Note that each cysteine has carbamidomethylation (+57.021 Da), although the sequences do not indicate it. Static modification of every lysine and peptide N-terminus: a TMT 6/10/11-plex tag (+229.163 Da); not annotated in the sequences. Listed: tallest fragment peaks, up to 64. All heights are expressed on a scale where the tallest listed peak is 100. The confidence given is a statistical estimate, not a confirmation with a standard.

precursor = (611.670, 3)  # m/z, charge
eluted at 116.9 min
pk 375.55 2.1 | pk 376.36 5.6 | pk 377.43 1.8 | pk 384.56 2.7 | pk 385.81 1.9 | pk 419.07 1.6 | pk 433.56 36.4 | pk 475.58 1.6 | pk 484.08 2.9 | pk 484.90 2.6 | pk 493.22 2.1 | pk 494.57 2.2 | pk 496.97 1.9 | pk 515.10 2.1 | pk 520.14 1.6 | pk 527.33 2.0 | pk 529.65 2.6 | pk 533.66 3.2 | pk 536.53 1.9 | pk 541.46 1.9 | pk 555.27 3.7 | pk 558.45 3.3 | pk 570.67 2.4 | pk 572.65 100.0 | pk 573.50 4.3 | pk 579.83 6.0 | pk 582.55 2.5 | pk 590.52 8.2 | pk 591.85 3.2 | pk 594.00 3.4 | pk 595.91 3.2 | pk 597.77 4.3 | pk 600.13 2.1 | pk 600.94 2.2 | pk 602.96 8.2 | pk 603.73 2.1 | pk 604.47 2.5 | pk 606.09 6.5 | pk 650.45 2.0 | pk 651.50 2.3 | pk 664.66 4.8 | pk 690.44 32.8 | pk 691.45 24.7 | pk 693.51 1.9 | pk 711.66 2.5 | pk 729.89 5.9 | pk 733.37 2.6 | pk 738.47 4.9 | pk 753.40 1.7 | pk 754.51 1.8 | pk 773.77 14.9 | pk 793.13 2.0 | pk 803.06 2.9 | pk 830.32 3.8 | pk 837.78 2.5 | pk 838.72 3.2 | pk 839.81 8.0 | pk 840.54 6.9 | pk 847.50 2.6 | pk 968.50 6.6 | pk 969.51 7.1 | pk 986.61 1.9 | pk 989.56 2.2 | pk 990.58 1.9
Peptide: KYDYDPSFAIR (90%)
Molecular formula: C80[13C]8H131N17[15N]2O23
Share of listed intensity explained: 48%
Bonds covered: 3 of 10
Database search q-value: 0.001
Protein's organism: Mus musculus
Precursor neutral mass: 1831.988 Da
Order not shown by the fragments: K1-D3, Y4-D5, P6-A9, I10-R11
Ions assigned: 433.56 [b3(2+)], 572.65 [b5(2+)], 690.44 [y6], 773.77 [b9(2+)], 847.50 [b3-H2O], 968.50 [y8]

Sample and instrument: This one is from Mus musculus. The sample: strain: NIH3T3; material: cell lysate; extract: biotinylated 20(S)-hydroxycholesterol probe pulldown; method: TMT10plex labelling, real-time search. The digest was prepared with trypsin. The method of fragmentation was CID. Fragment masses are of low resolution, good to about 0.5 m/z.